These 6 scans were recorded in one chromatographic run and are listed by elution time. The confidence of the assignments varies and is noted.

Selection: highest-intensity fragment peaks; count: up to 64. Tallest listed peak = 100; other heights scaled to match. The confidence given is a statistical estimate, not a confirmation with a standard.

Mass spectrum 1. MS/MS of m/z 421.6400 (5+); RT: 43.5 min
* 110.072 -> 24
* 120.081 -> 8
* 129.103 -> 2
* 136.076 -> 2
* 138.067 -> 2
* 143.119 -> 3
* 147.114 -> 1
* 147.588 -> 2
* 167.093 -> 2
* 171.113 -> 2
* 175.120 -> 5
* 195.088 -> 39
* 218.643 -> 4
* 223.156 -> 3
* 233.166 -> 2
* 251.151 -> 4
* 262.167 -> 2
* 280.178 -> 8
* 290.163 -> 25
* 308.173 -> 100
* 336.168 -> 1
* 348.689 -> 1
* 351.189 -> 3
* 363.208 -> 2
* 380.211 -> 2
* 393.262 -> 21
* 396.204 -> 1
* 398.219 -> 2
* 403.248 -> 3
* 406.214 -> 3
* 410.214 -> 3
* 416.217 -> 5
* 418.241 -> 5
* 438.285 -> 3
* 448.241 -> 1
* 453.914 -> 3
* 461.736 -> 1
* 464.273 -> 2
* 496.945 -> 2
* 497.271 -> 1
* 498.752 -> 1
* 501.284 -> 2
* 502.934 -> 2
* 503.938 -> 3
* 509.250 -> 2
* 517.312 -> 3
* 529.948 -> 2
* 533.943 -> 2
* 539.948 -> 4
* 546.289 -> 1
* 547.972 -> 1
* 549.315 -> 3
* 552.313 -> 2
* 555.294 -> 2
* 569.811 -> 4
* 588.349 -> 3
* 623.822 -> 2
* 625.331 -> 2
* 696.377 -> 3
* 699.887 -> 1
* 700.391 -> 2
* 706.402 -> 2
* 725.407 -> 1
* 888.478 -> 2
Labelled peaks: -
Peptide matches: unassigned

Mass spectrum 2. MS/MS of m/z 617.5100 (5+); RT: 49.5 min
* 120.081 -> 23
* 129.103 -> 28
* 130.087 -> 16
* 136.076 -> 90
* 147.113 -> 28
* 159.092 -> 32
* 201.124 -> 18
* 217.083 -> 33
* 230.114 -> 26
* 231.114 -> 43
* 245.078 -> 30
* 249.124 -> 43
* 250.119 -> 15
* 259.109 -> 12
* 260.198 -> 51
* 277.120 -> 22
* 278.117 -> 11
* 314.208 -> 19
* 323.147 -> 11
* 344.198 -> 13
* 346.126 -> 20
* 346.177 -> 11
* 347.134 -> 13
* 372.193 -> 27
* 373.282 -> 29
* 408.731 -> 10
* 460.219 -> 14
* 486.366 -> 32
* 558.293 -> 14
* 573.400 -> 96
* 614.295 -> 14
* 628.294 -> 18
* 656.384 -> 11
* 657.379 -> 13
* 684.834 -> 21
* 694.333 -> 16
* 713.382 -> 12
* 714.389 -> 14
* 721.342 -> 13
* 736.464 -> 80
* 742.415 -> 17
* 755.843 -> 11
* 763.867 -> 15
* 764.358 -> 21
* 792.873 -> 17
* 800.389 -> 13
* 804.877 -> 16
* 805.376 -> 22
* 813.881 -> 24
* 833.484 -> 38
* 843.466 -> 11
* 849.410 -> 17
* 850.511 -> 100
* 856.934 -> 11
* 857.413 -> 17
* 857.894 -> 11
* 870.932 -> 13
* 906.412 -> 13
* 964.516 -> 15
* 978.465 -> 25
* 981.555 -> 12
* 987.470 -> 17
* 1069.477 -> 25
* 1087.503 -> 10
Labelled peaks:
147.113 y1
260.198 y2
373.282 y3
486.366 y4
573.400 y5
736.464 y6
850.511 y7
981.555 y8
277.120 b2
987.470 b17²⁺
129.103 y1-H2O
130.087 y1-NH3
833.484 y7-NH3
964.516 y8-NH3
259.109 b2-H2O
372.193 b3-H2O
694.333 b6-H2O
906.412 b8-H2O
1069.477 b9-H2O
813.881 b14-H2O²⁺
978.465 b17-H2O²⁺
249.124 a2
201.124 int SL
217.083 int TD
245.078 int DE
250.119 int NY-CO
278.117 int NY
314.208 int VIT
323.147 int ANH
346.126 int TDE
120.081 imm(F)
136.076 imm(Y)
Peptide matches: {"EFIANHPDYKQDSVITDEMNYSLILK": "90%"}
Backbone bonds with an ion: 10 of 25; Residues the ladder does not order: E1-F2, I3-D17

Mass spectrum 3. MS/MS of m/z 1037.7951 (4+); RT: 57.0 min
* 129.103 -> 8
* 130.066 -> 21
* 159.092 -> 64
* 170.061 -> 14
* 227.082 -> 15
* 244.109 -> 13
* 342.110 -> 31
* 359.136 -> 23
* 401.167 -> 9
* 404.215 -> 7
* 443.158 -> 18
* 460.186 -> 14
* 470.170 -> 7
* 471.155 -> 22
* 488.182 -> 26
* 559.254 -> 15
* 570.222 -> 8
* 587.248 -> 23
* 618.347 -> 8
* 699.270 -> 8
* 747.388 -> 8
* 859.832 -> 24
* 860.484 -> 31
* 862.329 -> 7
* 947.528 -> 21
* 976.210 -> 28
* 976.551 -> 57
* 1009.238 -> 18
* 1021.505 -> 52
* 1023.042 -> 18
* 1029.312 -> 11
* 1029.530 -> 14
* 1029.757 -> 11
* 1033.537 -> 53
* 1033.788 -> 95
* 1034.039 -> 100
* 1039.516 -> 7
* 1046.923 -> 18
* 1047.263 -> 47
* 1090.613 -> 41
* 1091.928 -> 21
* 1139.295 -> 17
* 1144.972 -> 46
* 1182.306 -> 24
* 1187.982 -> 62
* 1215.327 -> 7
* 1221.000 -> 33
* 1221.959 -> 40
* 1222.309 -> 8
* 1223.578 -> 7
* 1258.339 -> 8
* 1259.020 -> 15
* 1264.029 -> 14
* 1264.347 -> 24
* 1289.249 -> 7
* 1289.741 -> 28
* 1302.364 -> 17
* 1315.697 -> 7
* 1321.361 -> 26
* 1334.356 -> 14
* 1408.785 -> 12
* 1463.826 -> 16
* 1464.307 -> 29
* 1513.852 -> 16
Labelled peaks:
404.215 y3
618.347 y5
747.388 y6
860.484 y7
1289.249 y22²⁺
859.832 y22³⁺
1463.826 y25²⁺
976.210 y25³⁺
1009.238 y26³⁺
1046.923 y27³⁺
1090.613 y28³⁺
1144.972 y29³⁺
1187.982 y30³⁺
1221.000 y31³⁺
1264.029 y32³⁺
1302.364 y33³⁺
1321.361 y34³⁺
244.109 b2
359.136 b3
488.182 b4
587.248 b5
129.103 y1-H2O
130.066 y2-NH3²⁺
470.170 b4-H2O
1223.578 b20-NH3²⁺
460.186 a4
559.254 a5
1033.537 parent-NH3⁴⁺
401.167 int GDEV
159.092 imm(W)
976.551 y25³⁺+i
1033.788 parent-NH3⁴⁺+i
1034.039 parent-NH3⁴⁺+2i
1047.263 y27³⁺+i
Peptide matches: {"WGDEVEYMLVSFDHENKKVRLVLSGEKVLETLQEK": "90%"}
Backbone bonds with an ion: 15 of 34; Residues the ladder does not order: S11-D13, H14-V28, T31-L32, Q33-K35

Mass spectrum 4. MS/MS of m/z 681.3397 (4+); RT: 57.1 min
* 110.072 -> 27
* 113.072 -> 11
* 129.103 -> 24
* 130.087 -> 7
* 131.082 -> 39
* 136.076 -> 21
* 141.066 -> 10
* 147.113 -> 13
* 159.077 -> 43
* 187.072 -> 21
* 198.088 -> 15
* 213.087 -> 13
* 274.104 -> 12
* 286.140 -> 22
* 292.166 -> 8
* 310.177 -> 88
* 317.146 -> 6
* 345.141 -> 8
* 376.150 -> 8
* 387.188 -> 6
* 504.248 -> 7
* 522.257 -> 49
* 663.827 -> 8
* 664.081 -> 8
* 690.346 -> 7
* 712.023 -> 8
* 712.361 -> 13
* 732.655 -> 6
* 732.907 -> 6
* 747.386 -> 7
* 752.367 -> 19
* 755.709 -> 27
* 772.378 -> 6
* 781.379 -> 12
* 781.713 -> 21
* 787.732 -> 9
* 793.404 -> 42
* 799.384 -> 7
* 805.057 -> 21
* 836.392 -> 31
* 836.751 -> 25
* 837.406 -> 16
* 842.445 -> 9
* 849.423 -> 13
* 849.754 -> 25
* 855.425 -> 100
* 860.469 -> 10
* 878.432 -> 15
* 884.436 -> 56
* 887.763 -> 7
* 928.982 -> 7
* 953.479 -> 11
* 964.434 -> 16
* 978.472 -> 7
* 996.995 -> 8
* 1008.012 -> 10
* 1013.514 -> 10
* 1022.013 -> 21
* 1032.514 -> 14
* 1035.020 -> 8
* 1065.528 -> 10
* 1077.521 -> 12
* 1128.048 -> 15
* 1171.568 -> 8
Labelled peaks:
147.113 y1
310.177 y2
522.257 y4
712.023 y17³⁺
755.709 y18³⁺
793.404 y19³⁺
855.425 y21³⁺
884.436 y22³⁺
159.077 b2
345.141 b4
1032.514 b18²⁺
805.057 b21³⁺
129.103 y1-H2O
130.087 y1-NH3
292.166 y2-H2O
504.248 y4-H2O
1008.012 y16-H2O²⁺
141.066 b2-H2O
198.088 b3-H2O
131.082 a2
317.146 a4
187.072 int GE
213.087 int PD
274.104 int SGE
376.150 int PDY
387.188 int SGEL
110.072 imm(H)
136.076 imm(Y)
712.361 y17³⁺+i
Peptide matches: {"ASGELMTVARWMREFIANHPDYK": "90%"}
Backbone bonds with an ion: 9 of 22; Residues the ladder does not order: G3-E4, T7-N18, P20-D21

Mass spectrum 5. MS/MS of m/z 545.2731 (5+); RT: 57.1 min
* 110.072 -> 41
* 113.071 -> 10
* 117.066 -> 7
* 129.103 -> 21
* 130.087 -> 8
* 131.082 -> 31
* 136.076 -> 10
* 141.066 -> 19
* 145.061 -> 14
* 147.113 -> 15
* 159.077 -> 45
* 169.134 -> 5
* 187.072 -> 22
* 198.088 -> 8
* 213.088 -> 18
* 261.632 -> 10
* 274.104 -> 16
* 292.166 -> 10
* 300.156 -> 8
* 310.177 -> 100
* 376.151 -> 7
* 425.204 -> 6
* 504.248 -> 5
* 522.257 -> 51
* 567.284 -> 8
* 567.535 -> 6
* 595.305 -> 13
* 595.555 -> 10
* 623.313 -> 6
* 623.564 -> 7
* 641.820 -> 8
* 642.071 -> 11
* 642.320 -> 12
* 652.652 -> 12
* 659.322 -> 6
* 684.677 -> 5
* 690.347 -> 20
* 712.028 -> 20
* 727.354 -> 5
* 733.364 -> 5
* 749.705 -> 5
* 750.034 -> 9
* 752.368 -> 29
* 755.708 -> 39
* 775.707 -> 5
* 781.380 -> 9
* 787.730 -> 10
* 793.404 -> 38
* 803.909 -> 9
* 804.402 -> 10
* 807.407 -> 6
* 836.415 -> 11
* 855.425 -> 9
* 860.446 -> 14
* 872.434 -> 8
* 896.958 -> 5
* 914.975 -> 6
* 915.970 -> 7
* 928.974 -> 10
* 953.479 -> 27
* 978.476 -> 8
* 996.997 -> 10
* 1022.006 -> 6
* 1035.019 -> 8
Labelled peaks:
147.113 y1
310.177 y2
425.204 y3
522.257 y4
261.632 y4²⁺
659.322 y5
712.028 y17³⁺
755.708 y18³⁺
793.404 y19³⁺
836.415 y20³⁺
855.425 y21³⁺
159.077 b2
129.103 y1-H2O
130.087 y1-NH3
292.166 y2-H2O
504.248 y4-H2O
141.066 b2-H2O
198.088 b3-H2O
131.082 a2
117.066 int SG-CO
145.061 int SG
187.072 int GE
213.088 int PD
274.104 int SGE
300.156 int GEL
376.151 int PDY
110.072 imm(H)
136.076 imm(Y)
Peptide matches: {"ASGELMTVARWMREFIANHPDYK": "90%"}
Backbone bonds with an ion: 10 of 22; Residues the ladder does not order: A1-S2, T7-N18

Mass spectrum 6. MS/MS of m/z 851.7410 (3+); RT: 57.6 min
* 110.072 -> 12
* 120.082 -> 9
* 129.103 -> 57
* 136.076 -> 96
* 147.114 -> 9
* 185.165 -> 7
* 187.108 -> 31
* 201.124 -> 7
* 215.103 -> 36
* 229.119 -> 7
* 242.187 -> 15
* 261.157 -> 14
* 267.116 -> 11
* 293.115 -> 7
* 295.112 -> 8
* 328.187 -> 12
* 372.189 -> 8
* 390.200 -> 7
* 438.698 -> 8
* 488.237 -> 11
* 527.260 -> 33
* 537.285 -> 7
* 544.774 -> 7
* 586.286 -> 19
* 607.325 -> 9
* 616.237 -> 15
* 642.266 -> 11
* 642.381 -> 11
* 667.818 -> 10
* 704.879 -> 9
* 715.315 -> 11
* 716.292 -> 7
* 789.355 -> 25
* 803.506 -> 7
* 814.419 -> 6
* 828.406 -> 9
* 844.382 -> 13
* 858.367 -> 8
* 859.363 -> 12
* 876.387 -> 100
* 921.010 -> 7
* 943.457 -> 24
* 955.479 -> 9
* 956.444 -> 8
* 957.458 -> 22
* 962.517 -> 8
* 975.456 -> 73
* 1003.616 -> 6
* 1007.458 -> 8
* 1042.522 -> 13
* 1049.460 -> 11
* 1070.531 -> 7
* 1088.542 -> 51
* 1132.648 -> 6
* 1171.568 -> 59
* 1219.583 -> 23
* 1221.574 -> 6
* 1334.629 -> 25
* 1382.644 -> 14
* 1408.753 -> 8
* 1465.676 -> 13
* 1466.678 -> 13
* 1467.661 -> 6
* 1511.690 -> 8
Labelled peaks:
147.114 y1
261.157 y2
390.200 y3
527.260 y4
789.355 y6
876.387 y7
438.698 y7²⁺
975.456 y8
488.237 y8²⁺
1088.542 y9
544.774 y9²⁺
1219.583 y10
1382.644 y11
1511.690 y12
1049.460 y17²⁺
215.103 b2
328.187 b3
814.419 b7
943.457 b8
1042.522 b9
1171.568 b10
586.286 b10²⁺
1334.629 b11
667.818 b11²⁺
1465.676 b12
129.103 y1-H2O
372.189 y3-H2O
859.363 y7-NH3
1070.531 y9-H2O
187.108 a2
201.124 int EV-CO
229.119 int EV
242.187 int LK
267.116 int YM-CO
293.115 int EY
295.112 int YM
110.072 imm(H)
120.082 imm(F)
136.076 imm(Y)
1466.678 b12+i
Peptide matches: {"DVLKWGDEVEYMLVSFDHENK": "99%"}
Backbone bonds with an ion: 16 of 20; Residues the ladder does not order: D1-V2, W5-D7, F16-D17

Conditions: Taxon: Homo sapiens. Protein digestion was performed with trypsin. The method of fragmentation was HCD.